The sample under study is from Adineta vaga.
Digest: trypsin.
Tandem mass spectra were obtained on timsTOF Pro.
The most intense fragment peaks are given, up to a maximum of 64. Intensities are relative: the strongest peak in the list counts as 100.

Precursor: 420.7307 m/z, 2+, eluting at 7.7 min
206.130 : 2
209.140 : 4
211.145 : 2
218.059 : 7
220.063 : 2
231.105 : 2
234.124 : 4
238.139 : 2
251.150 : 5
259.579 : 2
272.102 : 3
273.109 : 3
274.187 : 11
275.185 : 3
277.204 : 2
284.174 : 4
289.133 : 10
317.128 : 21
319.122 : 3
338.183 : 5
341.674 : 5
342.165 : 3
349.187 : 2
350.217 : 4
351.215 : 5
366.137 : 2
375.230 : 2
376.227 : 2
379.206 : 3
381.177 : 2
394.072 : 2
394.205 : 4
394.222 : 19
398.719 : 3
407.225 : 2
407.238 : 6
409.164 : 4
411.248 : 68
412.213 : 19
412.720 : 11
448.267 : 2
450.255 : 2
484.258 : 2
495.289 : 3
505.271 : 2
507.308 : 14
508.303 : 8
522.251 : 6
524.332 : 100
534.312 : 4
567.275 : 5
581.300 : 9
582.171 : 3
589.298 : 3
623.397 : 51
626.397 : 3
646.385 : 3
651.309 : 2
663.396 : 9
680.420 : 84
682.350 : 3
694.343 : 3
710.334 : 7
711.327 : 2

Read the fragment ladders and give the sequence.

The precursor at m/z 420.7307 with charge 2+ has a neutral mass of 839.447 Da.

In the y series, reading runs from the C-terminus and begins at water plus a proton (19.018):
y2 274.187: +255.169 = a gap, perhaps R + V
y3 411.248: +137.061 = H
y4 524.332: +113.084 = L/I
y5 623.397: +99.065 = V
y6 680.420: +57.023 = G
The whole peptide (MH+) lies 160.03 above the last y ion, matching C(+57.02)

b series | from N-terminus | start H+ (1.007):
b2 218.059: +217.052 = a gap, perhaps C(+57.02) + G
b3 317.128: +99.069 = V
b5 567.275: +250.147 = a gap, perhaps H + L/I
(MH+ - H2O) less the final b ion: 255.17 = a gap, perhaps R + V

That gives C[+57.0215]GVLH(255.169 Da); these steps do not settle the rest. L = Leu or Ile.

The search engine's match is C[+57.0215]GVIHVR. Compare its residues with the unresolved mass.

VR weighs 255.170, for the gap of 255.169.
Its calculated mass is 839.444 Da, and the precursor gives 839.447.

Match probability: 98%
Fragment annotation:
524.332,y4
680.420,y6
411.248,y3
623.397,y5
317.128,b3
412.213,precursor-NH3++
394.222,y3-NH3
507.308,y4-NH3
274.187,y2
289.133,a3
663.396,y6-NH3
218.059,b2
407.238,int. GVIH
567.275,b5
251.150,int. IH
350.217,int. VIH